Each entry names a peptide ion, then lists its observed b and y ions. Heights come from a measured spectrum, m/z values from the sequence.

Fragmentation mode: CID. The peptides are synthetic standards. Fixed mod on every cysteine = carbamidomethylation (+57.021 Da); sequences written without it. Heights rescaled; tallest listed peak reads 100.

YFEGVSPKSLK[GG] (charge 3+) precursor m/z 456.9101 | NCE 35
261.156 17 y1
311.139 45 b2
343.713 9 y5^2+
374.240 1 y2
387.229 17 y6^2+
436.764 8 y7^2+
440.182 10 b3
465.274 9 y8^2+
497.203 3 b4
498.245 1 b9^2+
529.796 100 y9^2+
554.787 3 b10^2+
589.367 1 y4
596.271 8 b5
603.330 17 y10^2+
686.420 16 y5
773.452 12 y6
780.356 4 b7

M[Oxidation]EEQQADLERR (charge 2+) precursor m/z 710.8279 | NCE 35
277.085 2 b2
331.220 27 y2
406.128 4 b3
444.238 2 y7^2+
508.268 25 y8^2+
534.186 4 b4
572.789 27 y9^2+
573.347 100 y4
637.310 5 y10^2+
662.245 13 b5
688.374 6 y5
733.282 3 b6
759.411 2 y6
848.309 24 b7
887.469 1 y7
961.393 1 b8
1090.436 9 b9
1246.537 6 b10

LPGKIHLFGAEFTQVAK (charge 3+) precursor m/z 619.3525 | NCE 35
211.144 3 b2
218.150 3 y2
317.218 3 y3
323.705 8 b6^2+
347.200 1 y6^2+
380.247 10 b7^2+
396.261 2 b4
411.721 2 y7^2+
445.277 8 y4
447.240 2 y8^2+
453.782 22 b8^2+
475.751 3 y9^2+
482.292 8 b9^2+
509.345 1 b5
517.811 21 b10^2+
546.325 11 y5
549.285 21 y10^2+
582.332 100 b11^2+
605.827 8 y11^2+
646.404 10 b6
655.866 10 b12^2+
674.356 4 y12^2+
693.393 19 y6
706.390 10 b13^2+
730.898 3 y13^2+
759.488 10 b7
770.420 7 b14^2+
794.946 5 y14^2+
819.954 7 b15^2+
822.436 16 y7
823.457 45 y15^2+
855.472 19 b16^2+
871.983 46 y16^2+
893.473 6 y8
906.556 2 b8
950.494 25 y9
963.577 1 b9
1097.563 9 y10

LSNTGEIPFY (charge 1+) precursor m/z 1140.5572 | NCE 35
426.202 16 y3
539.286 24 y4
602.278 12 b6
715.362 100 b7
812.415 2 b8
826.398 6 y7
940.441 4 y8
959.483 34 b9

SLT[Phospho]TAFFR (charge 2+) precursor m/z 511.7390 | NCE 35
175.119 10 y1
201.123 36 b2
321.174 1 y5^2+
322.187 29 y2
382.137 26 b3
411.681 7 y6^2+
468.223 11 y7^2+
469.256 83 y3
483.185 15 b4
540.293 65 y4
554.222 12 b5
641.341 43 y5
701.291 2 b6
822.355 100 y6
848.359 2 b7

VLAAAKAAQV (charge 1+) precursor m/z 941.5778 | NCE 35
284.197 1 b3
355.234 6 b4
426.271 19 b5
516.314 13 y5
554.366 20 b6
587.351 9 y6
625.403 61 b7
658.388 9 y7
696.440 83 b8
729.425 10 y8
824.499 100 b9
842.509 5 y9

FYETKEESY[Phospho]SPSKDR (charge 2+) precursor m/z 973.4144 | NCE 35
290.146 2 y2
311.139 10 b2
418.241 6 y3
440.182 1 b3
466.697 1 y7^2+
505.273 3 y4
541.229 28 b4
602.326 52 y5
639.256 6 y10^2+
669.324 11 b5
672.755 5 b10^2+
689.358 91 y6
703.303 10 y11^2+
753.827 78 y12^2+
764.798 1 b12^2+
798.367 45 b6
818.349 19 y13^2+
886.359 5 b14^2+
899.880 32 y14^2+
927.409 52 b7
932.387 29 y7
1014.441 18 b8
1019.419 100 y8
1148.462 26 y9
1257.471 21 b9
1277.505 58 y10
1344.503 21 b10
1405.599 10 y11
1441.556 2 b11
1506.647 7 y12
1656.683 12 b13
1771.710 40 b14

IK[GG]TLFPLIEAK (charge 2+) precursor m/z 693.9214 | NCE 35
218.150 3 y2
347.193 6 y3
356.229 25 b2
457.277 14 b3
460.277 4 y4
520.829 2 b8^2+
570.361 10 b4
573.361 2 y5
585.350 2 b9^2+
637.379 30 y10^2+
670.413 43 y6
717.429 16 b5
814.482 2 b6
817.482 30 y7
927.566 3 b7
930.566 26 y8
1031.614 100 y9
1040.650 9 b8
1169.693 9 b9
1240.730 3 b10